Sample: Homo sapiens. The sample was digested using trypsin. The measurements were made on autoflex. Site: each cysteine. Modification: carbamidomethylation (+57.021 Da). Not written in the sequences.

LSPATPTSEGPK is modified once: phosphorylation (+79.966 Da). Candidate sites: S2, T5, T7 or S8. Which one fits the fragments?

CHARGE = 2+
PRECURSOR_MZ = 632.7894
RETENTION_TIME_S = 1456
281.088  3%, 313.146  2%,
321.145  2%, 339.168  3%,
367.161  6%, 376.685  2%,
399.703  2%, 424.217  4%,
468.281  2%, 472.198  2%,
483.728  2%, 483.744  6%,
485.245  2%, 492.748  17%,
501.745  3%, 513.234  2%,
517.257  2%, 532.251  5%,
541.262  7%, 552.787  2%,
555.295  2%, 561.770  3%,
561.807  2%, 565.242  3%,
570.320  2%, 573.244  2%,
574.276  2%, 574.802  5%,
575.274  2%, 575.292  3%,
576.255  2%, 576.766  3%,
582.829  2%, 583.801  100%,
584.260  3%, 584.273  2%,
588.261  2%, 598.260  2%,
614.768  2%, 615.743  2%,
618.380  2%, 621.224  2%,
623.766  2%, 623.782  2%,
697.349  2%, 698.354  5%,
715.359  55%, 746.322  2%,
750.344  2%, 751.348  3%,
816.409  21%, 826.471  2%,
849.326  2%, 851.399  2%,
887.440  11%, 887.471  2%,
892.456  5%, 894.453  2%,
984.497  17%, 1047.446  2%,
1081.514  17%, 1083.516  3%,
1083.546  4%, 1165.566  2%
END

Site: S2. Peptide: LS[+79.9663]PATPTSEGPK. Ion(s) y10^2 at 492.748, y8 at 816.409 and y10 at 984.497: match for S2, no match for T5. A fit to y7 at 715.359, y8 at 816.409 and y10 at 984.497 is obtained with S2 and not with T7. The signal assigned to y7 at 715.359, y8 at 816.409 and y10 at 984.497 is compatible with S2 and not with S8.

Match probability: 0.99
Interpreted peaks: 281.088: b2; 399.703: y8-H2O^2; 472.198: int PTSEG; 483.744: y10-H2O^2; 492.748: y10^2; 517.257: y5; 576.255: y11^2; 583.801: parent-H3PO4^2; 623.782: parent-H2O^2; 697.349: y7-H2O; 715.359: y7; 816.409: y8; 887.440: y9; 984.497: y10